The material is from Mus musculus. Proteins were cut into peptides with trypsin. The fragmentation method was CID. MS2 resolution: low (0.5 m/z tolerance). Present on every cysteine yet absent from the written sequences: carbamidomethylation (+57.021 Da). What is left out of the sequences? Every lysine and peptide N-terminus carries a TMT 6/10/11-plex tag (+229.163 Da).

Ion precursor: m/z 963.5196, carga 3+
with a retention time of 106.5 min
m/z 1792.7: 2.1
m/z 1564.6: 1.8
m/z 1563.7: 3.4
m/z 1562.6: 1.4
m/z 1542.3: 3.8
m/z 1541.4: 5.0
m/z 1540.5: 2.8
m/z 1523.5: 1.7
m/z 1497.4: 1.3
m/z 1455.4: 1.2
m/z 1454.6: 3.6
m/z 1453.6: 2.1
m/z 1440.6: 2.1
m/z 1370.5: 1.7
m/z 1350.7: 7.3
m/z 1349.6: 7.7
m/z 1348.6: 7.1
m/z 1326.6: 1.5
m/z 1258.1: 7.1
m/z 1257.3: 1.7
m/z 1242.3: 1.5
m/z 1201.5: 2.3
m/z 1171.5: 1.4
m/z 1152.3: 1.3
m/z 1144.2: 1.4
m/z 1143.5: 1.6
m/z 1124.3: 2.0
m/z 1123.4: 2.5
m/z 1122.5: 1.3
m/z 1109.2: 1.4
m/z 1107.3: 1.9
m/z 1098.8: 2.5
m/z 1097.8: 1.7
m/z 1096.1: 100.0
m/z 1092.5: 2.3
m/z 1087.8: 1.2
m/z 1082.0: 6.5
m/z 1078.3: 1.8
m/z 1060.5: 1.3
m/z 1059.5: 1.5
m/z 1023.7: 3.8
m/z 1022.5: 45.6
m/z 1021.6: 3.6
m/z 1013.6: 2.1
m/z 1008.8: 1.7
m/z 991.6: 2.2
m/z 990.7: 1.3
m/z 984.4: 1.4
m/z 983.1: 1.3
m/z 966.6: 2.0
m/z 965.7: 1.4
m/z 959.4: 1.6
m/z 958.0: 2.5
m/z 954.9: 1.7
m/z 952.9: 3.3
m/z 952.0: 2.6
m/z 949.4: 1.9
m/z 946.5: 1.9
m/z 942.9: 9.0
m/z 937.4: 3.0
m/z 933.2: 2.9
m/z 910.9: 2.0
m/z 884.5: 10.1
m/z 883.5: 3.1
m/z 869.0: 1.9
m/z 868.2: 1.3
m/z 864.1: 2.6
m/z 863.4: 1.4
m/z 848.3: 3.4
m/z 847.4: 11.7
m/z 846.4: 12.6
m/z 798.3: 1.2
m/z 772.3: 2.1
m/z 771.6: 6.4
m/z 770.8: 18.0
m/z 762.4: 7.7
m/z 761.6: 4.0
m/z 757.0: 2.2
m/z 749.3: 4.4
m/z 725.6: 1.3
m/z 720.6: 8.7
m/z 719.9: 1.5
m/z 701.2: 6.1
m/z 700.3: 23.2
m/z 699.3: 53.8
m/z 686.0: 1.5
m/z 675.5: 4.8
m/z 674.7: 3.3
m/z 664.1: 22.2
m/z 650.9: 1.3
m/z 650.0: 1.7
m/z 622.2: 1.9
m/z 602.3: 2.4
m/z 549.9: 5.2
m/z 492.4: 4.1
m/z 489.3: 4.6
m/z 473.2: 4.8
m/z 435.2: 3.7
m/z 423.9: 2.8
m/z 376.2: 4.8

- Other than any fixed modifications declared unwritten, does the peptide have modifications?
  None to report.

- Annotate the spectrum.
  m/z 376.2: y1
m/z 489.3: y2
m/z 602.3: y3
m/z 664.1: b9++
m/z 674.7: y9++
m/z 699.3: y4
m/z 700.3: y4 isotope
m/z 720.6: b10++
m/z 770.8: b11++
m/z 846.4: y5
m/z 1022.5: b15++
m/z 1348.6: y9
m/z 1540.5: b11

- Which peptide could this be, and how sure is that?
  1) RFGYDDDLDLTPEYLFPLLK: 99%

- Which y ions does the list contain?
  y1, y2, y3, y4, y5 and y9.

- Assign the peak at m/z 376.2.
  At m/z 376.2: y1, corresponding to the last residue (K), charge 1+.

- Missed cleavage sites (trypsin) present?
  1 (after R1).

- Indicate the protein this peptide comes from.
  Mitochondrial Rho GTPase 1 (Rhot1, Q8BG51), residues 286 to 305.